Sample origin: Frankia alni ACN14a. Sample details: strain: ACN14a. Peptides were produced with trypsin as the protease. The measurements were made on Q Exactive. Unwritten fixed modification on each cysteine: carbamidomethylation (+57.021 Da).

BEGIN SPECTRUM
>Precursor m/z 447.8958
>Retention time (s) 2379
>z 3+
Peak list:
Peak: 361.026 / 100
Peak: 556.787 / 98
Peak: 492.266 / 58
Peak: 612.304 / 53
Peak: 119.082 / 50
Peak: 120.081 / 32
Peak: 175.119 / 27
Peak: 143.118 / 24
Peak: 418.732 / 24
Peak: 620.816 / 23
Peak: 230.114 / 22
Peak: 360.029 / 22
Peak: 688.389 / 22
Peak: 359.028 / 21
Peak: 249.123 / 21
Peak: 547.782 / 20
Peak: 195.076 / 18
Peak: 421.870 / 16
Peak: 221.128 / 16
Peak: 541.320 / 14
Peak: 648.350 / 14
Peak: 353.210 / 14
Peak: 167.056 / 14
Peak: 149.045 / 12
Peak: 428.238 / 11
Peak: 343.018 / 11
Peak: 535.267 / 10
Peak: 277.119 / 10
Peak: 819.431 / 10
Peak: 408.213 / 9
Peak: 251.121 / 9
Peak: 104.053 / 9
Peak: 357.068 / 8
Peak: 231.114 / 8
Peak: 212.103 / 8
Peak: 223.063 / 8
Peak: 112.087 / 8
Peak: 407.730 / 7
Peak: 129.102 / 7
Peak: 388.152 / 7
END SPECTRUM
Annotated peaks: 556.787 y8(2+) | 492.266 y7(2+) | 612.304 y9-17(2+) | 120.081 immonium F | 175.119 y1 | 418.732 y6(2+) | 620.816 y9(2+) | 230.114 b2 | 688.389 y5-17 | 249.123 int EF-28 | 547.782 y8-18(2+) | 541.320 y4-17 | 353.210 y5(2+) | 428.238 y3-17 | 277.119 int EF | 819.431 y6-17 | 104.053 immonium M | 212.103 b2-18 | 112.087 immonium R-17
Interpretation: TQEFMFLNRR (0.99)
Chemical formula: C59H92N18O16S
Theoretical neutral mass: 1340.6659 Da
Precursor mass error: -0.3 ppm
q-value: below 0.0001
From protein: Acyl-CoA hydratase (FRAAL0396, Q0RTM7)
Protein positions: 162-171
Organism: Frankia alni
Observed mass: 1340.666 Da